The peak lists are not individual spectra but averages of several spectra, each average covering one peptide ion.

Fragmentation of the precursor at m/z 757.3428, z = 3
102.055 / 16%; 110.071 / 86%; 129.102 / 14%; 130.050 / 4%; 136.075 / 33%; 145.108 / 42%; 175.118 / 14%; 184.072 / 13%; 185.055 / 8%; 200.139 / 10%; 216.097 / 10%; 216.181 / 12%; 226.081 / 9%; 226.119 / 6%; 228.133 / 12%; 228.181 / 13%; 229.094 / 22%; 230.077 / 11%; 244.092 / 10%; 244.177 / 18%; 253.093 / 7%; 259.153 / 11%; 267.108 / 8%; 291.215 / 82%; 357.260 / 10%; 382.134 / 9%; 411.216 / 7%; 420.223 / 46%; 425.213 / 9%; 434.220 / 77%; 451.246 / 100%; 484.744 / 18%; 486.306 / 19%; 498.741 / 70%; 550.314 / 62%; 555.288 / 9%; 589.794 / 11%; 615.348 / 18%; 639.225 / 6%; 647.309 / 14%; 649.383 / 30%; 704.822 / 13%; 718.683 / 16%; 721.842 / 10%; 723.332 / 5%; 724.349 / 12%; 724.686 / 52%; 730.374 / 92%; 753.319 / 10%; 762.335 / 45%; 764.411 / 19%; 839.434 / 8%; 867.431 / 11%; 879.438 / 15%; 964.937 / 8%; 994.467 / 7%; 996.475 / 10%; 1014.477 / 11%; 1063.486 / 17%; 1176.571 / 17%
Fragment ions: 102.055 -> imm. E | 110.071 -> imm. H | 145.108 -> whole tag | 216.181 -> a1 | 244.177 -> b1 | 253.093 -> DH internal | 267.108 -> HE internal | 291.215 -> y1 | 357.260 -> b2 | 382.134 -> EDH internal | 425.213 -> b6-H2O++ | 434.220 -> b6++ | 451.246 -> y2 | 486.306 -> b3 | 498.741 -> b7++ | 550.314 -> y3 | 555.288 -> b8++ | 589.794 -> b9-H3PO4++ | 615.348 -> b4 | 647.309 -> b10-H3PO4++ | 649.383 -> y4 | 704.822 -> b11-H3PO4++ | 721.842 -> y11-H3PO4++ | 724.686 -> parent-H3PO4+++ | 730.374 -> b5 | 762.335 -> b12-H3PO4++ | 764.411 -> y5 | 839.434 -> a6 | 867.431 -> b6 | 879.438 -> y6 | 964.937 -> y15-H3PO4++ | 994.467 -> y7 | 996.475 -> b7 | 1063.486 -> y8-H3PO4 | 1176.571 -> y9-H3PO4
Interpretation: [+144.1021]-VLEEDHEIS[+79.9663]DDDVVC[+57.0215]K[+144.1021] 99%
Formula: C86[13C]6H149N22[15N]2O38PS | Calculated mass: 2269.0065 Da | Order not fixed by the main ion series: none

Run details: Sampled organism(s): Plasmodium falciparum. Peptide fragmentation: HCD.